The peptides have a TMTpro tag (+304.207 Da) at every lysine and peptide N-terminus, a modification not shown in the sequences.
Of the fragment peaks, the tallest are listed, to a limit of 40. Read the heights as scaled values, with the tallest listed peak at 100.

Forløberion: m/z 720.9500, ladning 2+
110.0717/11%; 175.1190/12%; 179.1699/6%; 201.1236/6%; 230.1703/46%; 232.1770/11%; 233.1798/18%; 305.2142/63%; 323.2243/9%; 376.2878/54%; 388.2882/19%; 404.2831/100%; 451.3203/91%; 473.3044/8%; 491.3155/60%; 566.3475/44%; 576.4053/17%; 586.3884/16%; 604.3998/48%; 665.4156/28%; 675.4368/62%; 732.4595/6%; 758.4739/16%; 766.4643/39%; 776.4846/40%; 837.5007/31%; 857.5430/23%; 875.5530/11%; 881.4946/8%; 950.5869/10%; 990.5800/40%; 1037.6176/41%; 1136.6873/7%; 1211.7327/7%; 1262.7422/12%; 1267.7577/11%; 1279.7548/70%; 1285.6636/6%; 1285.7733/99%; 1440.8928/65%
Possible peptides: {"VSLATVDK": "99%"}
Elemental formula: C52[13C]14H115N11[15N]4O19; Share of listed intensity explained: 72%; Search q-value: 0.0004; Protein's organism: Homo sapiens; Observed mass: 1439.885 Da; Order not shown by the fragments: none
Labelled peaks: y1 at 451.3203, y2 at 566.3475, y3 at 665.4156, y4 at 766.4643, y5 at 837.5007, y6 at 950.5869, y7 at 1037.6176, b1 at 404.2831, b2 at 491.3155, b3 at 604.3998, b4 at 675.4368, b5 at 776.4846, b6 at 875.5530, b7 at 990.5800, b2-18 at 473.3044, b3-18 at 586.3884, b5-18 at 758.4739, b6-18 at 857.5430, a1 at 376.2878, a3 at 576.4053, precursor at 1440.8928, internal SL at 201.1236, cleaved tag at 305.2142

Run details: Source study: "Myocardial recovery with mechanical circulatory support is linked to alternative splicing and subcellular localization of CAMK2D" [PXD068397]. The specimen is from Homo sapiens. Digestion of the proteins employed trypsin. Mass spectrometer used: Q Exactive HF-X. Where isotope peaks gave a fragment's charge, it was converted to its singly charged m/z.